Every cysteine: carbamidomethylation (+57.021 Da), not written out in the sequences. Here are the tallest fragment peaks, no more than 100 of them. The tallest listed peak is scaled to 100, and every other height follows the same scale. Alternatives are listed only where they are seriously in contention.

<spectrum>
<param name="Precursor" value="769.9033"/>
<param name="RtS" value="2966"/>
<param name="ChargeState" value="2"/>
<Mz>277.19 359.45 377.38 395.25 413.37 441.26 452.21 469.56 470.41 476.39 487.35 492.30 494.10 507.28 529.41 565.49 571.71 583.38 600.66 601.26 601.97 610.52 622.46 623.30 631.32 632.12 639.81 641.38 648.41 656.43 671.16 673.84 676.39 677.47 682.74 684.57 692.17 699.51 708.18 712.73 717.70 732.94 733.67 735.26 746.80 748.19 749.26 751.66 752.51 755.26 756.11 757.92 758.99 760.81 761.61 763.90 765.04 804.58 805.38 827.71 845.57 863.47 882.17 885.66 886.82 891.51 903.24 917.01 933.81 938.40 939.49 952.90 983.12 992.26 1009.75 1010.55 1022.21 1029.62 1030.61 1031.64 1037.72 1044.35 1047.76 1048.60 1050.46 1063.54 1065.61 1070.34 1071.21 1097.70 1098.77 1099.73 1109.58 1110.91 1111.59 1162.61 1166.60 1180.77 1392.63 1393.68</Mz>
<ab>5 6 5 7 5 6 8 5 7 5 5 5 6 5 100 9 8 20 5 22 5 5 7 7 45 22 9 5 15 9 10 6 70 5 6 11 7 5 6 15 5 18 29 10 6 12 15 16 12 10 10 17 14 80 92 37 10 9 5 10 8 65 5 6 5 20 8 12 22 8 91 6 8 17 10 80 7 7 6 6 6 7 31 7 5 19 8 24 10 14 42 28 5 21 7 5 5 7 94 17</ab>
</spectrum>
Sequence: AFSAVTASQFPWVK - 0.99
Mods: none
Bond coverage: 7 of 13
Observed mass: 1537.792 Da
Peak annotations: 529.41 y4; 676.39 y5; 804.58 y6; 891.51 y7; 1063.54 y9; 1162.61 y10; 476.39 b5; 648.41 b7; 735.26 b8; 863.47 b9; 1010.55 b10; 1392.63 b13; 845.57 b9-H2O; 760.81 p-H2O 2+; 677.47 y5 M+1; 805.38 y6 M+1; 1393.68 b13 M+1

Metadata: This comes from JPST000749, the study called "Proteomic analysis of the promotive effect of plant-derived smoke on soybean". Protein digestion was performed with trypsin. Measured on LTQ Orbitrap. Low-resolution MS/MS; allow 0.5 m/z on fragment masses.